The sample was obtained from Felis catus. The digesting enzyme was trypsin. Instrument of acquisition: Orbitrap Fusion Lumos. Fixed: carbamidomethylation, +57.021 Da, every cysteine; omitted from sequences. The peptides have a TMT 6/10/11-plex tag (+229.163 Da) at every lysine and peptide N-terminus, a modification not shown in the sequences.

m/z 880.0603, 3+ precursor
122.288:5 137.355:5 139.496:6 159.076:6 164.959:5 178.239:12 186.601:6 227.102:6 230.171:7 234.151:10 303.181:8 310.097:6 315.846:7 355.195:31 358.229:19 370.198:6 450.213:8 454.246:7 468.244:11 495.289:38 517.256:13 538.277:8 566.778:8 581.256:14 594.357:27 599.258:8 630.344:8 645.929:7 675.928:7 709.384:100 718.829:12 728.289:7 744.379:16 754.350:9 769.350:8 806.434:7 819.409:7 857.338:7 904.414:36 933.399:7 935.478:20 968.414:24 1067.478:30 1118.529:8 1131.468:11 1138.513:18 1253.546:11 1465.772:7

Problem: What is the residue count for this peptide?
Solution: Its length is 21 residues.

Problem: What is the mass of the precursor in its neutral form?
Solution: A neutral mass of 2637.159 Da follows from (m/z − 1.00728) × 3.

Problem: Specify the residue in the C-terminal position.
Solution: The residue is arginine (R).

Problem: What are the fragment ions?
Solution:
- internal-GT, 159.076
- internal-PE, 227.102
- whole tag, 230.171
- y_2, 303.181
- b_4^2+, 355.195
- b_1, 358.229
- y_3, 450.213
- b_6^2+, 468.244
- b_2, 495.289
- y_4-CH4SO, 517.256
- b_8-H2O^2+, 538.277
- b_9-H2O^2+, 566.778
- y_4, 581.256
- b_3, 594.357
- y_5-CH4SO, 630.344
- b_4, 709.384
- b_12^2+, 718.829
- y_6-CH4SO, 744.379
- b_13^2+, 754.350
- b_5, 806.434
- y_7-CH4SO, 904.414
- b_6, 935.478
- y_7, 968.414
- y_8-CH4SO, 1067.478
- y_8, 1131.468
- y_9-CH4SO, 1138.513
- y_10-CH4SO, 1253.546

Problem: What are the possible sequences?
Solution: QHVDPEGTGGNDAYCNLMM[Oxidation]QR
Probability correct: 95%
Also possible: QHVDPEGTGGNDAYCNLM[Oxidation]MQR 5%
Positional isomers that this scan does not fully resolve.

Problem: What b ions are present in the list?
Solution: b1, b2, b3, b4, b5, b6, b12 and b13.

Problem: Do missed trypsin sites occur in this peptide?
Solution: None were missed.

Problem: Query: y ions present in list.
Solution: y2, y3, y4, y7 and y8.

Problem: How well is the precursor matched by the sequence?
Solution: theoretical_mz=880.0597; error=+0.7 ppm.